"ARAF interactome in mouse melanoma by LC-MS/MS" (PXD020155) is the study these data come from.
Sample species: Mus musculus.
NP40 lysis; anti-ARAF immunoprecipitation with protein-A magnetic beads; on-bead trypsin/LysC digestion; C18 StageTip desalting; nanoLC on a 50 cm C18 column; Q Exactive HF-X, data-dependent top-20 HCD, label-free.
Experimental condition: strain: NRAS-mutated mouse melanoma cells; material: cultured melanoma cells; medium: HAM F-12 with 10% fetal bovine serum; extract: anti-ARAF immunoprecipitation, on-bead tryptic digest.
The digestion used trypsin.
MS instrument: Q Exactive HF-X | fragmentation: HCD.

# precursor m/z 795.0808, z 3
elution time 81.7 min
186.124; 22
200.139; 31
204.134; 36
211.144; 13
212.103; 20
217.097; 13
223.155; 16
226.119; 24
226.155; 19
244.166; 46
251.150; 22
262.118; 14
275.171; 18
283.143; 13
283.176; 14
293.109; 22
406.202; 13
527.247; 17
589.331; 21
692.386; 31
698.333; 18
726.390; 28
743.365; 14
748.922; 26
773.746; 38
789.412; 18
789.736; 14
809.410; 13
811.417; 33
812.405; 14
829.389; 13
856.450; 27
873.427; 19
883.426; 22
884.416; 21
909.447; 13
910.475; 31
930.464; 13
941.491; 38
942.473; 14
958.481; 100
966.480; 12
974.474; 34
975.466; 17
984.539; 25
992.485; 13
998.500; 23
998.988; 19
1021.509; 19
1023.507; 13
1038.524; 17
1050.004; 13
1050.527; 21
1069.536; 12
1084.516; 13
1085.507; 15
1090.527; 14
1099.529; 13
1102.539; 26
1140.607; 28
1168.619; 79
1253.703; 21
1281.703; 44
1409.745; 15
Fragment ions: 204.13 y(2)+ +GK | 275.17 y(3)+ +A | 589.33 y(6)+ +SNL | 726.39 y(7)+ +H | 873.43 y(8)+ +M[+15.9949] | 974.47 y(9)+ +T | 1102.54 y(10)+ +Q | 698.33 b(6)+ | 811.42 b(7)+ +L | 958.48 b(8)+ +F | 1168.62 b(10)+ +PL | 1281.70 b(11)+ +I | 998.50 b(17)++ | 186.12 y(2)-H2O+ | 910.48 y(9)-CH4SO+ | 1084.52 y(10)-H2O+ | 1085.51 y(10)-NH3+ | 1253.70 a(11)+ | 773.75 precursor-CH4SO+++ | 789.41 precursor-NH3+++
Peptide: [-17.0265]-QMLGERLFPLIQTM[+15.9949]HSNLAGK [almost certain]
PTMs: cyclisation to pyroglutamate on the N-terminus and oxidation on M14
Molecular formula: C105H171N29O30S2
Theoretical neutral mass: 2382.2188 Da
Error: +0.7 ppm
Intensity explained: 44%
Cleavages seen: 12 of 20
Observed mass: 2382.221 Da